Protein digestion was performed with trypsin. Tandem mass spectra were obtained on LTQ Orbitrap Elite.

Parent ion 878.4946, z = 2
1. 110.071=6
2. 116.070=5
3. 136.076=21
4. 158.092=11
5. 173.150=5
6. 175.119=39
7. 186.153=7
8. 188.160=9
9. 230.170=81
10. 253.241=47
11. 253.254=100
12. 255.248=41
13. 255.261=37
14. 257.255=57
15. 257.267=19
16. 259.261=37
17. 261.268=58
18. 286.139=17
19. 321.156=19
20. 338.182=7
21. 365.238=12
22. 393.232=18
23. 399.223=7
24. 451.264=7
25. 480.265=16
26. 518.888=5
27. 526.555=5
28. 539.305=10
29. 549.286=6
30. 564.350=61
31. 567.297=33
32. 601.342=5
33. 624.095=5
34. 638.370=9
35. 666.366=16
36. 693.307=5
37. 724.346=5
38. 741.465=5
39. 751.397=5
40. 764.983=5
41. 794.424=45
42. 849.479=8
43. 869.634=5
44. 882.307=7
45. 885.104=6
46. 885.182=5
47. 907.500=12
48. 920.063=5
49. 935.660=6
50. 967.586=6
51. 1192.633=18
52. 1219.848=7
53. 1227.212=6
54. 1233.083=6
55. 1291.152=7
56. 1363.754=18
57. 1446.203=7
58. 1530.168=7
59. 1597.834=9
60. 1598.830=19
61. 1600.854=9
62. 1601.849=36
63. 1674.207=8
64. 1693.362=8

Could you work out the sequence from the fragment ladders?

Precursor m/z 878.4946, charge 2+, neutral mass 1754.975 Da.

With water plus a proton (19.018) as the starting point, the y ladder from the C-terminus reads:
y1 175.119: +156.101 = R
y2 338.182: +163.063 = Y
y3 451.264: +113.082 = L/I
y4 564.350: +113.086 = L/I
y? 849.479: +285.129 = tentatively E + R, or V + W, order unknown
y? 1363.754: +514.275 = an unresolved gap
What remains between the final y ion and the whole peptide (MH+)? 392.23 = Y with the terminal +229.16

b fragments, read from the N-terminus, starting with one proton (1.007):
b1 393.232: +392.225 = Y with the terminal +229.16
b2 480.265: +87.033 = S
b3 567.297: +87.032 = S
b4 666.366: +99.069 = V
b5 794.424: +128.058 = Q
b6 907.500: +113.076 = L/I
b? 1192.633: +285.133 = tentatively E + R, or V + W, order unknown

So far the sequence reads [+229.1629]-YSSVQL[gap 285.133]LLYR, with masses in place of the unread parts. Read L as L or I.

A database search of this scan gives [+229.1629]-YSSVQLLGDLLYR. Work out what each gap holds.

285.133 Da is LGD, whose residues add up to 285.132.
Peptide mass: 1754.977 Da (calculated).

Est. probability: 99%
Ion assignments: 136.076 is immonium Y, 158.092 is y1-17, 175.119 is y1, 230.170 is tag ion, 286.139 is LGD internal, 321.156 is y2-17, 338.182 is y2, 365.238 is a1, 393.232 is b1, 399.223 is LLGD internal, 451.264 is y3, 480.265 is b2, 539.305 is a3, 549.286 is b3-18, 564.350 is y4, 567.297 is b3, 638.370 is a4, 666.366 is b4, 794.424 is b5, 849.479 is y7, 907.500 is b6, 1192.633 is b9, 1363.754 is y12